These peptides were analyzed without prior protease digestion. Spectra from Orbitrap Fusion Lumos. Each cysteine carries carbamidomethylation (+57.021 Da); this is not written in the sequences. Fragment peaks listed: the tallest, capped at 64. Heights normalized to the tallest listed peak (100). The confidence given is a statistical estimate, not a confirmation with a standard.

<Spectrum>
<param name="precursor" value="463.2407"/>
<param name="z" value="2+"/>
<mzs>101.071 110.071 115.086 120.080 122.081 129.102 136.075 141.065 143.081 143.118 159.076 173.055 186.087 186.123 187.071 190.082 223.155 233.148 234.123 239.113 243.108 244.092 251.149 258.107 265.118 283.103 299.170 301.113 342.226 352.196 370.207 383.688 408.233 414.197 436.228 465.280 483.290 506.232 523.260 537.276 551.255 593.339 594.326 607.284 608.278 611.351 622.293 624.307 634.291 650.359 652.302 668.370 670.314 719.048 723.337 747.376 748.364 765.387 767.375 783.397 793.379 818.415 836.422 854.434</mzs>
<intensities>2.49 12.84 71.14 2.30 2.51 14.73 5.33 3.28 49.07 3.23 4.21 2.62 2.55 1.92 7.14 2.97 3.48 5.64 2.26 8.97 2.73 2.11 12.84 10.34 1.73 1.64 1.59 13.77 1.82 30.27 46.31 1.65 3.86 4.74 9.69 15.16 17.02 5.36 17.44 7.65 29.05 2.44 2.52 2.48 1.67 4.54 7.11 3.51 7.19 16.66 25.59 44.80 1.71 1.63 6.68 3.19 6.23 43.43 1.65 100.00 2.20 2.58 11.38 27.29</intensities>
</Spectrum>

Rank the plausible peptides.
AADGQLHTL
Confidence: 99%

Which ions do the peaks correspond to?
233.148 y2 +TL, 370.207 y3 +H, 483.290 y4 +L, 611.351 y5 +Q, 668.370 y6 +G, 783.397 y7 +D, 854.434 y8 +A, 143.081 b2 +AA, 258.107 b3 +D, 352.196 y3-H2O, 465.280 y4-H2O, 593.339 y5-H2O, 594.326 y5-NH3, 650.359 y6-H2O, 765.387 y7-H2O, 383.688 y7-NH3²⁺, 836.422 y8-H2O, 115.086 a2, 159.076 internal AD-CO, 173.055 internal DG, 186.087 internal GQ, 187.071 internal AD, 223.155 internal LH-CO, 239.113 internal HT, 244.092 internal ADG, 251.149 internal LH, 299.170 internal GQL, 301.113 internal DGQ, 414.197 internal DGQL, 436.228 internal GQLH, 101.071 immonium Q, 110.071 immonium H

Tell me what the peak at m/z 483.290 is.
m/z 483.290 is assigned as y4, that is, the last 4 residues (LHTL), charge 1+.